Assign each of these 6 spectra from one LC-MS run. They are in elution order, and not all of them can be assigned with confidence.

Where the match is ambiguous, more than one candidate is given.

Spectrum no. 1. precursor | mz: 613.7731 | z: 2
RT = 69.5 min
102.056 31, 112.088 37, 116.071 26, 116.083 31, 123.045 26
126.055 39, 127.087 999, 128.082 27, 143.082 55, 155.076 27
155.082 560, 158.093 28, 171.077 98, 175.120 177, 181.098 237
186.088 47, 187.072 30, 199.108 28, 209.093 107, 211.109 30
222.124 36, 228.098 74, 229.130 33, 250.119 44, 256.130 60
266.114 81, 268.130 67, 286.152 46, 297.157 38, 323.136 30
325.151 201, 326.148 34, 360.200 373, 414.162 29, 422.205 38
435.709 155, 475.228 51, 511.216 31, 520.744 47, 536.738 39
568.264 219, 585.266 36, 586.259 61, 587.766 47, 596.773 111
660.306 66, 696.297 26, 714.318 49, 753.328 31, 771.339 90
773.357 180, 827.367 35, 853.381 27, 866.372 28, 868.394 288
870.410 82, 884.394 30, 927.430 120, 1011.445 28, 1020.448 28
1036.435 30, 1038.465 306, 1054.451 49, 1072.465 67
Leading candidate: none found
Observed mass: 1225.532 Da

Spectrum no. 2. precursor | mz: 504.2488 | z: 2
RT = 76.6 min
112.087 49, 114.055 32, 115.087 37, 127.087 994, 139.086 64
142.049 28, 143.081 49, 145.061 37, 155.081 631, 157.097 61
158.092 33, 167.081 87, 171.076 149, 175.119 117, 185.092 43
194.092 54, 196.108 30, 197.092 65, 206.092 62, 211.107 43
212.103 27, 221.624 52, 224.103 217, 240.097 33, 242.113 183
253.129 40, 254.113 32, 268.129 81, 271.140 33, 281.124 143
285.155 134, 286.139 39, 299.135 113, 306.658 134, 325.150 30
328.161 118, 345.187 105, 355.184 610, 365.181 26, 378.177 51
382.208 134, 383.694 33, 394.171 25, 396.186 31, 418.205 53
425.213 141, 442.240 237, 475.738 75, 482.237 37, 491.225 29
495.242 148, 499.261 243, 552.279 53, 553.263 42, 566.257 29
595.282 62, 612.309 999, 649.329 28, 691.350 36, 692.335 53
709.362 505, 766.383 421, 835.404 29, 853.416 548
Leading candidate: GPSGPP(+15.99)GPP(+15.99)GR (prob. 75%)
Observed mass: 1006.483 Da
Ion assignments:
112.087 49 = imm R-NH3, 114.055 32 = unassigned, 115.087 37 = unassigned, 127.087 994 = a2, 139.086 64 = unassigned
142.049 28 = unassigned, 143.081 49 = P(+15.99)G-CO internal, 145.061 37 = SG internal, 155.081 631 = b2, 157.097 61 = PS-CO internal
158.092 33 = y1-NH3, 167.081 87 = PS-H2O internal, 171.076 149 = P(+15.99)G internal, 175.119 117 = y1, 185.092 43 = PS internal
194.092 54 = unassigned, 196.108 30 = unassigned, 197.092 65 = unassigned, 206.092 62 = unassigned, 211.107 43 = PP(+15.99) internal
212.103 27 = unassigned, 221.624 52 = unassigned, 224.103 217 = b3-H2O, 240.097 33 = unassigned, 242.113 183 = b3
253.129 40 = unassigned, 254.113 32 = unassigned, 268.129 81 = GPP(+15.99) internal, 271.140 33 = a4, 281.124 143 = b4-H2O
285.155 134 = unassigned, 286.139 39 = unassigned, 299.135 113 = b4, 306.658 134 = y6++, 325.150 30 = GPP(+15.99)G internal
328.161 118 = y3-NH3, 345.187 105 = y3, 355.184 610 = y7++, 365.181 26 = PP(+15.99)GP internal, 378.177 51 = b5-H2O
382.208 134 = unassigned, 383.694 33 = y8++, 394.171 25 = unassigned, 396.186 31 = b5, 418.205 53 = y9-H2O++
425.213 141 = y4-NH3, 442.240 237 = y4, 475.738 75 = y10++, 482.237 37 = y5-NH3, 491.225 29 = b6-H2O
495.242 148 = prec-H2O++, 499.261 243 = y5, 552.279 53 = unassigned, 553.263 42 = unassigned, 566.257 29 = b7
595.282 62 = y6-NH3, 612.309 999 = y6, 649.329 28 = unassigned, 691.350 36 = unassigned, 692.335 53 = y7-NH3
709.362 505 = y7, 766.383 421 = y8, 835.404 29 = y9-H2O, 853.416 548 = y9

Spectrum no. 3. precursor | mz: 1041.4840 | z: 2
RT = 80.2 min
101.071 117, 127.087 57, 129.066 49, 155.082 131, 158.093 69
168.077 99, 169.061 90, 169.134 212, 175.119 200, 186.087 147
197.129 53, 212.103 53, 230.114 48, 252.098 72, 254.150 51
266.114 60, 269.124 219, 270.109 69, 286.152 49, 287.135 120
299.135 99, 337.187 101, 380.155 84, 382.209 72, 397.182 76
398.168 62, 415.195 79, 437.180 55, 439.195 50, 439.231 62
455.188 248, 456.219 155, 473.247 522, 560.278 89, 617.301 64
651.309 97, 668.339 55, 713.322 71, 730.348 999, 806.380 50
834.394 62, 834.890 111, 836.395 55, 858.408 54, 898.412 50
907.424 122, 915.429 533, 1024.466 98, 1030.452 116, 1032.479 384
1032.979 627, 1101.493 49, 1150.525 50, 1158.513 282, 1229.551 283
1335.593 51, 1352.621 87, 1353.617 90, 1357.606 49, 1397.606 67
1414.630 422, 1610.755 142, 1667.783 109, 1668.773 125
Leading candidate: QGTQGPVGQAGADGQP(+15.99)GSP(+15.99)GQR (prob. 75%)
Observed mass: 2080.953 Da
Ion assignments:
101.071 117 = a1, 127.087 57 = GP-CO internal, 129.066 49 = AG internal, 155.082 131 = GP internal, 158.093 69 = a2
168.077 99 = b2-H2O, 169.061 90 = b2-NH3, 169.134 212 = PV-CO internal, 175.119 200 = y1, 186.087 147 = b2
197.129 53 = PV internal, 212.103 53 = TQ-H2O internal, 230.114 48 = TQ internal, 252.098 72 = unassigned, 254.150 51 = GPV internal
266.114 60 = unassigned, 269.124 219 = b3-H2O, 270.109 69 = b3-NH3, 286.152 49 = y2-NH3, 287.135 120 = b3
299.135 99 = GQP(+15.99) internal, 337.187 101 = unassigned, 380.155 84 = unassigned, 382.209 72 = QGPV internal, 397.182 76 = b4-H2O
398.168 62 = b4-NH3, 415.195 79 = b4, 437.180 55 = unassigned, 439.195 50 = unassigned, 439.231 62 = unassigned
455.188 248 = b5-NH3, 456.219 155 = y4-NH3, 473.247 522 = y4, 560.278 89 = y5, 617.301 64 = y6
651.309 97 = b7-NH3, 668.339 55 = b7, 713.322 71 = y7-NH3, 730.348 999 = y7, 806.380 50 = unassigned
834.394 62 = y18++, 834.890 111 = y18++ M+1, 836.395 55 = b9-NH3, 858.408 54 = y8, 898.412 50 = y19++
907.424 122 = b10-NH3, 915.429 533 = y9, 1024.466 98 = unassigned, 1030.452 116 = y10, 1032.479 384 = prec-H2O++
1032.979 627 = prec-NH3++, 1101.493 49 = y11, 1150.525 50 = unassigned, 1158.513 282 = y12, 1229.551 283 = y13
1335.593 51 = b15-NH3, 1352.621 87 = b15, 1353.617 90 = b15 M+1, 1357.606 49 = y14, 1397.606 67 = y15-NH3
1414.630 422 = y15, 1610.755 142 = y17, 1667.783 109 = y18, 1668.773 125 = y18 M+1

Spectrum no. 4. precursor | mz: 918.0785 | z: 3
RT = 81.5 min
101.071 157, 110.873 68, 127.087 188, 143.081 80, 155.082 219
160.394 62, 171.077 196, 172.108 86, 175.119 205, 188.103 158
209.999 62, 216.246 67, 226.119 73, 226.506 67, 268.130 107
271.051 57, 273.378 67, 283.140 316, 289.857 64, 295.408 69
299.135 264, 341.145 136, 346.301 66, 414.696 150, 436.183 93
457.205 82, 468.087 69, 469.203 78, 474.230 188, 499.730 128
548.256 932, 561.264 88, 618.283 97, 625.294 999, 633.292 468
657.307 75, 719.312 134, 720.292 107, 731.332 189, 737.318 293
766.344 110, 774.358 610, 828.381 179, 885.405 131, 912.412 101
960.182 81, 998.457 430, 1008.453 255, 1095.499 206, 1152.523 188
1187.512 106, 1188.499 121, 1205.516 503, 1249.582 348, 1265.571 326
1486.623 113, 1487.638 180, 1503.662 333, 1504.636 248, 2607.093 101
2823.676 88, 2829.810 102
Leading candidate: GPQGPDGQPGADGAP(+15.99)GQPGPP(+15.99)GPP(+15.99)GSP(+15.99)GER (prob. 50%); else GPQGPDGQPGADGAPGQP(+15.99)GPP(+15.99)GPP(+15.99)GSP(+15.99)GER (prob. 25%)
The peaks do not settle the modification site.
Observed mass: 2751.214 Da
Ion assignments, assuming the first:
101.071 157 = imm Q, 110.873 68 = unassigned, 127.087 188 = a2, 143.081 80 = P(+15.99)G-CO internal, 155.082 219 = b2
160.394 62 = unassigned, 171.077 196 = P(+15.99)G internal, 172.108 86 = unassigned, 175.119 205 = y1, 188.103 158 = unassigned
209.999 62 = unassigned, 216.246 67 = unassigned, 226.119 73 = PQ internal, 226.506 67 = unassigned, 268.130 107 = GPP(+15.99) internal
271.051 57 = unassigned, 273.378 67 = unassigned, 283.140 316 = b3, 289.857 64 = unassigned, 295.408 69 = unassigned
299.135 264 = P(+15.99)GQ internal, 341.145 136 = PGAD internal, 346.301 66 = unassigned, 414.696 150 = y8++, 436.183 93 = unassigned
457.205 82 = y4-NH3, 468.087 69 = unassigned, 469.203 78 = PGADGA internal, 474.230 188 = y4, 499.730 128 = y10++
548.256 932 = y11++, 561.264 88 = y5, 618.283 97 = y6, 625.294 999 = y13++, 633.292 468 = unassigned
657.307 75 = unassigned, 719.312 134 = b8-H2O, 720.292 107 = b8-NH3, 731.332 189 = y7, 737.318 293 = b8
766.344 110 = unassigned, 774.358 610 = y16++, 828.381 179 = y8, 885.405 131 = y9, 912.412 101 = prec-NH3+++
960.182 81 = unassigned, 998.457 430 = y10, 1008.453 255 = y22++, 1095.499 206 = y11, 1152.523 188 = y12
1187.512 106 = b14-H2O, 1188.499 121 = b14-NH3, 1205.516 503 = b14, 1249.582 348 = y13, 1265.571 326 = unassigned
1486.623 113 = b17-NH3, 1487.638 180 = b17-NH3 M+1, 1503.662 333 = unassigned, 1504.636 248 = unassigned, 2607.093 101 = unassigned
2823.676 88 = unassigned, 2829.810 102 = unassigned

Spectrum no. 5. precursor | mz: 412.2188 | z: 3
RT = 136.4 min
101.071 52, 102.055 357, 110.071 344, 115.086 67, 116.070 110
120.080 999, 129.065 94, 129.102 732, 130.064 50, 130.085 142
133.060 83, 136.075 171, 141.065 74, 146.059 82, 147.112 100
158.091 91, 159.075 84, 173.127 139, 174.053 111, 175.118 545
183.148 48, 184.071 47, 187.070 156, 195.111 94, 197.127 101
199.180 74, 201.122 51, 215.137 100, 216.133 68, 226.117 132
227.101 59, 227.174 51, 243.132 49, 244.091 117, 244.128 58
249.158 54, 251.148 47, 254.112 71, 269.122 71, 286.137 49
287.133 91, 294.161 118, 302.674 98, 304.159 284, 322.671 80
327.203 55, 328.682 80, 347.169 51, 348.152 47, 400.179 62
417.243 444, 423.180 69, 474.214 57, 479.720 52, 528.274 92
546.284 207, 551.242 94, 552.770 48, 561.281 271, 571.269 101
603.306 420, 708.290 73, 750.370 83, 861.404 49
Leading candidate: IKDQFGEIER (prob. 99%)
PTMs: none
Monoisotopic mass: 1233.6354 Da
Precursor error: -0.6 ppm
Cleavages seen: 7 of 9
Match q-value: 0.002
Observed mass: 1233.635 Da
Ion assignments:
101.071 52 = imm Q, 102.055 357 = imm E, 110.071 344 = unassigned, 115.086 67 = unassigned, 116.070 110 = unassigned
120.080 999 = imm F, 129.065 94 = unassigned, 129.102 732 = unassigned, 130.064 50 = unassigned, 130.085 142 = unassigned
133.060 83 = unassigned, 136.075 171 = unassigned, 141.065 74 = unassigned, 146.059 82 = unassigned, 147.112 100 = unassigned
158.091 91 = y1-NH3, 159.075 84 = GE-CO internal, 173.127 139 = unassigned, 174.053 111 = unassigned, 175.118 545 = y1
183.148 48 = unassigned, 184.071 47 = unassigned, 187.070 156 = GE internal, 195.111 94 = unassigned, 197.127 101 = unassigned
199.180 74 = unassigned, 201.122 51 = unassigned, 215.137 100 = EI-CO internal, 216.133 68 = KD-CO internal, 226.117 132 = unassigned
227.101 59 = unassigned, 227.174 51 = unassigned, 243.132 49 = EI internal, 244.091 117 = DQ internal, 244.128 58 = KD internal
249.158 54 = unassigned, 251.148 47 = unassigned, 254.112 71 = unassigned, 269.122 71 = unassigned, 286.137 49 = unassigned
287.133 91 = y2-NH3, 294.161 118 = unassigned, 302.674 98 = unassigned, 304.159 284 = y2, 322.671 80 = unassigned
327.203 55 = unassigned, 328.682 80 = unassigned, 347.169 51 = unassigned, 348.152 47 = unassigned, 400.179 62 = unassigned
417.243 444 = y3, 423.180 69 = unassigned, 474.214 57 = unassigned, 479.720 52 = unassigned, 528.274 92 = y4-H2O
546.284 207 = y4, 551.242 94 = unassigned, 552.770 48 = y9-NH3++, 561.281 271 = y9++, 571.269 101 = unassigned
603.306 420 = y5, 708.290 73 = unassigned, 750.370 83 = y6, 861.404 49 = y7-NH3

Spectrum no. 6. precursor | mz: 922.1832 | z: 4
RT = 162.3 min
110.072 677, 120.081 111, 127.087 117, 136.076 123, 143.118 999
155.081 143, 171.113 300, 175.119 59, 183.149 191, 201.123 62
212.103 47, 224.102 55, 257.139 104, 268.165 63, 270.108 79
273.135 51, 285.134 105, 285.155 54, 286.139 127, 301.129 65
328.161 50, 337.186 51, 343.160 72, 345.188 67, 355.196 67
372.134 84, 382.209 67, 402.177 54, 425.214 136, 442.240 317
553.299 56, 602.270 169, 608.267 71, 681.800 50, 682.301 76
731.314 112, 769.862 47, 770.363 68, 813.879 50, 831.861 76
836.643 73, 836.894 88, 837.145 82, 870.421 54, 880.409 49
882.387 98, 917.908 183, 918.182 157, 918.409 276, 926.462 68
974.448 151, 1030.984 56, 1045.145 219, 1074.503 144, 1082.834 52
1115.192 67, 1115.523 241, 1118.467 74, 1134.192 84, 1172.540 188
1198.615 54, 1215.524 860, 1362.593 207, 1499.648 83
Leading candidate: GIDGPIGNDGRDGASGVSLLATYHFPGGC(+57.02)IEC(+57.02)PP(+15.99)GR (prob. 70%)
Observed mass: 3684.704 Da
Ion assignments:
110.072 677 = imm H, 120.081 111 = imm F, 127.087 117 = GP-CO internal, 136.076 123 = imm Y, 143.118 999 = a2
155.081 143 = GP internal, 171.113 300 = b2, 175.119 59 = y1, 183.149 191 = unassigned, 201.123 62 = SL internal
212.103 47 = PGG internal, 224.102 55 = unassigned, 257.139 104 = HF-CO internal, 268.165 63 = GPI internal, 270.108 79 = DGP internal
273.135 51 = YH-CO internal, 285.134 105 = HF internal, 285.155 54 = IGN internal, 286.139 127 = b3, 301.129 65 = YH internal
328.161 50 = y3-NH3, 337.186 51 = unassigned, 343.160 72 = b4, 345.188 67 = y3, 355.196 67 = unassigned
372.134 84 = PGGC(+57.02) internal, 382.209 67 = PIGN internal, 402.177 54 = TYH internal, 425.214 136 = y4-NH3, 442.240 317 = y4
553.299 56 = b6, 602.270 169 = y5, 608.267 71 = y11++, 681.800 50 = y12++, 682.301 76 = y12++ M+1
731.314 112 = y6, 769.862 47 = b17++, 770.363 68 = b17++ M+1, 813.879 50 = unassigned, 831.861 76 = y14++
836.643 73 = unassigned, 836.894 88 = unassigned, 837.145 82 = unassigned, 870.421 54 = unassigned, 880.409 49 = unassigned
882.387 98 = y15++, 917.908 183 = y16++, 918.182 157 = unassigned, 918.409 276 = y16++ M+1, 926.462 68 = b20++
974.448 151 = y17++, 1030.984 56 = y18++, 1045.145 219 = y30+++, 1074.503 144 = y19++, 1082.834 52 = y31+++
1115.192 67 = y32+++, 1115.523 241 = y20-NH3++, 1118.467 74 = y10, 1134.192 84 = y33+++, 1172.540 188 = y34+++
1198.615 54 = unassigned, 1215.524 860 = y11, 1362.593 207 = y12, 1499.648 83 = y13

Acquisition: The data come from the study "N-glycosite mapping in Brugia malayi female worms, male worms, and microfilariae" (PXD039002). The biological material was derived from Brugia malayi. The peptides come from proteins digested with trypsin. The experiment used Q Exactive as its mass spectrometer.